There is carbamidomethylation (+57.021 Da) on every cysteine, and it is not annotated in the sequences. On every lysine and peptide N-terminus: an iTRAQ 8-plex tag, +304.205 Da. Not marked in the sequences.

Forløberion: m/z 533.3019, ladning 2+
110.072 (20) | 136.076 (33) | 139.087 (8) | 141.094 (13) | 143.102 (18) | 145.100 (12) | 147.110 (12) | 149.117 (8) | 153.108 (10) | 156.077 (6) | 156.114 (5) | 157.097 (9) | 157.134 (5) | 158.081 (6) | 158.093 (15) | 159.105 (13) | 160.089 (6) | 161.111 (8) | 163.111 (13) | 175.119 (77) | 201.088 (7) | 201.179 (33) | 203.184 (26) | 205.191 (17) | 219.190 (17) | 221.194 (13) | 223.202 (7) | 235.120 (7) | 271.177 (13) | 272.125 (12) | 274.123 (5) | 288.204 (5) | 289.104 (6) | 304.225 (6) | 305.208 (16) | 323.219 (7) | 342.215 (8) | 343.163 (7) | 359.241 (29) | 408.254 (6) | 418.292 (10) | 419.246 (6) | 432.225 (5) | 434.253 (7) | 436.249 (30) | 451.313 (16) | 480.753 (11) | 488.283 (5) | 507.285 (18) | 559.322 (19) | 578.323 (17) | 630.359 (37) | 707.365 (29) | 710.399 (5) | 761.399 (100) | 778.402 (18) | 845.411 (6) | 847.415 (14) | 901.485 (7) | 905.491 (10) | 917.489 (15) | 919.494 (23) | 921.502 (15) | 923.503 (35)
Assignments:
mz,ion
175.119,y1 +R
288.204,y2 +L
359.241,y3 +A
488.283,y4 +E
559.322,y5 +A
630.359,y6 +A
436.249,b1 +M
507.285,b2 +A
578.323,b3 +A
707.365,b4 +E
778.402,b5 +A
158.093,y1-NH3
271.177,y2-NH3
342.215,y3-NH3
408.254,a1
272.125,int AAE
343.163,int AAEA
Sequence: MAAEALR
Confidence: 0.99
Calculated monoisotopic mass: 1064.5955 Da; Explained intensity: 35%; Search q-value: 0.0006; Residues the ladder does not order: none

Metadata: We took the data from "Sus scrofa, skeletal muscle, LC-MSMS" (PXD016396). The sample was taken from Sus scrofa domesticus. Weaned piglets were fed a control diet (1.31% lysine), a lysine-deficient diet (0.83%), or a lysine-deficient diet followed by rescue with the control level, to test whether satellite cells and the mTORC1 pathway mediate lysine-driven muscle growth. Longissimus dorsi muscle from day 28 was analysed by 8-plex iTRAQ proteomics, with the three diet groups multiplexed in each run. Muscle lysed in SDS/urea buffer with PMSF, reduced with TCEP, alkylated with iodoacetamide, trypsin digested, iTRAQ 8-plex labelled, pooled and fractionated; nano-LC-MS/MS on an Orbitrap instrument. Sample details: run type: fraction series; strain: Duroc x Landrace x Large White crossbred; material: longissimus dorsi skeletal muscle; multiplexed diets: control (1.31% lysine), lysine deficiency (0.83% lysine), lysine rescue, pooled reference; fraction: 14. Enzyme used for proteolysis: trypsin. Spectra were recorded on Orbitrap Fusion using HCD fragmentation.